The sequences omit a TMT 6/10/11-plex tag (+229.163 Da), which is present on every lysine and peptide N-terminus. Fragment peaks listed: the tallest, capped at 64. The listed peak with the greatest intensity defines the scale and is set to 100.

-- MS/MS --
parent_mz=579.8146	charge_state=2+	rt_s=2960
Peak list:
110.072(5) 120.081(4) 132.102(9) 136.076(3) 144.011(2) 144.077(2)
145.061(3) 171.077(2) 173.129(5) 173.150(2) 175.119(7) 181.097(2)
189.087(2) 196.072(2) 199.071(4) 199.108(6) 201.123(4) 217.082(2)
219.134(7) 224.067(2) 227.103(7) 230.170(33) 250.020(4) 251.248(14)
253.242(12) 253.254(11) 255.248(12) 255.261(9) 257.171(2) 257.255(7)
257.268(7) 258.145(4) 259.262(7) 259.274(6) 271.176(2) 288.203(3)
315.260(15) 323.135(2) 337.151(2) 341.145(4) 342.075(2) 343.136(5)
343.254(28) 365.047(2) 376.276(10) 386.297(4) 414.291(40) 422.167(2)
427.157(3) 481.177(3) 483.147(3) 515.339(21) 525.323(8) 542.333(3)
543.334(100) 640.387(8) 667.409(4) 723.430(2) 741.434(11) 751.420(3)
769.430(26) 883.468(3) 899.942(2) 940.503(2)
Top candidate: IAEPENGSL
Confidence: 0.99
Runners-up: none found
Modified residues: only the fixed ones
Formula: C47[13C]4H84N11[15N]O18
Theoretical neutral mass: 1157.6131 Da
Precursor mass error: +1.3 ppm
Backbone bonds with an ion: 8 of 8
Protein match: Asparagine synthetase [glutamine-hydrolyzing] (KIW84_052709, A0A9D5ACB3)
Marked peaks:
543.33	b3
414.29	b2
230.17	whole tag
343.25	b1
769.43	b5
515.34	a3
315.26	a1
741.43	a5
132.10	y1
525.32	b3-H2O
640.39	b4
219.13	y2
227.10	int EP
199.11	int EP-CO
341.15	int PEN
258.15	y3-H2O
201.12	y2-H2O
386.30	a2
145.06	int GS
883.47	b6
751.42	b5-H2O
323.14	int PEN-H2O

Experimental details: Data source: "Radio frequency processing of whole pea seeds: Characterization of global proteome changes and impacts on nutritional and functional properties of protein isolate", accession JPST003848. Taxonomy: Lathyrus oleraceus subsp. oleraceus. Conditions of this sample: material: seed protein isolate. Protein digestion was performed with trypsin. Mass spectrometer: Q Exactive.